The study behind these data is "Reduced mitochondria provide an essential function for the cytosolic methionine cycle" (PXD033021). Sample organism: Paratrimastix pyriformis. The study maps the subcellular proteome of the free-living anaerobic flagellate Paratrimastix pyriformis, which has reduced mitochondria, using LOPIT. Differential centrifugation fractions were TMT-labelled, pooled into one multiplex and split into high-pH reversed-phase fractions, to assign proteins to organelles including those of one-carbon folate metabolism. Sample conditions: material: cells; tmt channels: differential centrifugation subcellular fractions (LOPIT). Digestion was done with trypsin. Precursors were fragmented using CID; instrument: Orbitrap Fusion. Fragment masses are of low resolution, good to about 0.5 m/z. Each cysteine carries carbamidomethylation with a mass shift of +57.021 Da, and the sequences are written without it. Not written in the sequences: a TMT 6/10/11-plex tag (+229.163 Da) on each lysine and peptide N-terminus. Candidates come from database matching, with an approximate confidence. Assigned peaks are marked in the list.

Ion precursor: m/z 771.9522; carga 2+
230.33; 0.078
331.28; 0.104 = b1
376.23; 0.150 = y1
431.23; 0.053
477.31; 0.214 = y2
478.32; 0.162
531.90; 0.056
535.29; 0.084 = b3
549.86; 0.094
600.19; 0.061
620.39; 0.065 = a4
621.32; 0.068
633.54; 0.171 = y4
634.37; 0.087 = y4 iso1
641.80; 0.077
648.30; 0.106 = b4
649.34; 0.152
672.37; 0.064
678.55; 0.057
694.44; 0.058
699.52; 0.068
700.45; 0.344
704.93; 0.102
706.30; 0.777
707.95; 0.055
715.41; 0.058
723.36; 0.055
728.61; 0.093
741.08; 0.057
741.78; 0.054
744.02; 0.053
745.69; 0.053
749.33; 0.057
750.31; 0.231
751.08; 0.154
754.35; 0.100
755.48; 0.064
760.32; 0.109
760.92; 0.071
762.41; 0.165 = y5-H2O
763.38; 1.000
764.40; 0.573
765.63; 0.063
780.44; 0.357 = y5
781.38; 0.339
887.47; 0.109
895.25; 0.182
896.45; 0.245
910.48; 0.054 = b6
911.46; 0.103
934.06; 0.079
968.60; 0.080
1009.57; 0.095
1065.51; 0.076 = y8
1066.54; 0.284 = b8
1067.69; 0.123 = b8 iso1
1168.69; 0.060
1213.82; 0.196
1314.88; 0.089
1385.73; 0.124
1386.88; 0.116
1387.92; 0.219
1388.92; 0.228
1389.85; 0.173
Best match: TFGIDFGVTK
Conf.: 0.99
Close rivals: none found
Mods: only the fixed ones
Molecular formula: C67[13C]8H117N13[15N]2O19
Calculated monoisotopic mass: 1541.8859 Da
Intensity explained: 21%
Bonds covered: 8 of 9
Protein: Adenosine kinase (PAPYR_2824, A0ABQ8UTT9)
Taxon: Paratrimastix pyriformis
Observed mass: 1541.890 Da